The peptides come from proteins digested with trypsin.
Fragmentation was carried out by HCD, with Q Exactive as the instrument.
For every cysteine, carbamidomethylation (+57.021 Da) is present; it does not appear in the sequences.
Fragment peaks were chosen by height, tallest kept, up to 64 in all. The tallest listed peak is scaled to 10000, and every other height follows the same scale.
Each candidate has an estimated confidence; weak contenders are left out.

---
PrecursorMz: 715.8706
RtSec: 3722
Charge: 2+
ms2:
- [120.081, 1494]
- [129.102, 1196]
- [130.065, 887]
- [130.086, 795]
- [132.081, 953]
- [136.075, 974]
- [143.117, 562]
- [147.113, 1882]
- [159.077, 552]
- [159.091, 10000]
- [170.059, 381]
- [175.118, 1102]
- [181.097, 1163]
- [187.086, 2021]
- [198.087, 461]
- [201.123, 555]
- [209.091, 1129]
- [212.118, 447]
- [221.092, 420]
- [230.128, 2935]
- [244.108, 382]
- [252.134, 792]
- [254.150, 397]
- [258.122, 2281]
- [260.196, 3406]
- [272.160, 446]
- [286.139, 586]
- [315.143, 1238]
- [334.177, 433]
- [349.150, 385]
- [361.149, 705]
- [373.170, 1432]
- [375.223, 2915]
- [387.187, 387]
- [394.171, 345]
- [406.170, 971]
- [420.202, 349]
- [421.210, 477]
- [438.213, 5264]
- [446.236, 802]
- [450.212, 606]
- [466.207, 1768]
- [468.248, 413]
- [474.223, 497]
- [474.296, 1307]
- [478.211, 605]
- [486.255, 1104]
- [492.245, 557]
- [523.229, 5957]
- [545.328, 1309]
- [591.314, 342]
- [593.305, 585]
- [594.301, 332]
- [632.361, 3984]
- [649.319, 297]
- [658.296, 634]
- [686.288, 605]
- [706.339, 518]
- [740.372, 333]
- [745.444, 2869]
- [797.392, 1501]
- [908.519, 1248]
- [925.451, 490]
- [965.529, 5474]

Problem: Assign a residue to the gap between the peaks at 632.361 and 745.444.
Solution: A gap of 113.083 fits leucine or isoleucine (L/I), residue mass 113.084.

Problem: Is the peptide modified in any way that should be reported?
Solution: Yes, the peptide bears cyclisation to pyroglutamate on the N-terminus.

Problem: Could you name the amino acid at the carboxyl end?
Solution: Lysine, symbol K.

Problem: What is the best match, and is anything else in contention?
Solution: (pyro)-QPAWGYISAVDLK
P(correct): 0.99
Other contenders: nothing close

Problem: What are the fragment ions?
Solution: [(129.102, "y1-H2O"), (130.086, "y1-NH3"), (136.075, "Imm-Y"), (147.113, "y1"), (159.077, "internal-SA"), (159.091, "Imm-W"), (181.097, "a2"), (201.123, "internal-IS"), (209.091, "b2"), (221.092, "internal-GY"), (230.128, "internal-AW-CO"), (244.108, "internal-WG"), (252.134, "a3"), (254.150, "internal-ISA-H2O"), (258.122, "internal-AW"), (260.196, "y2"), (272.160, "internal-ISA"), (286.139, "internal-AVD"), (315.143, "internal-AWG"), (334.177, "internal-GYI"), (373.170, "internal-SAVD"), (375.223, "y3"), (421.210, "internal-GYIS"), (438.213, "a4"), (466.207, "b4"), (474.296, "y4"), (478.211, "internal-AWGY"), (523.229, "b5"), (545.328, "y5"), (632.361, "y6"), (658.296, "a6"), (686.288, "b6"), (745.444, "y7"), (965.529, "y9")]

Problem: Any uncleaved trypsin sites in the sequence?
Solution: No missed cleavages.

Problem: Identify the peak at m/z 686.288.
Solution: m/z 686.288 is labelled b6, which refers to the first 6 residues (QPAWGY), charge 1+.

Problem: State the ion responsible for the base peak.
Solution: That's Imm-W at m/z 159.091, in other words the immonium ion of tryptophan.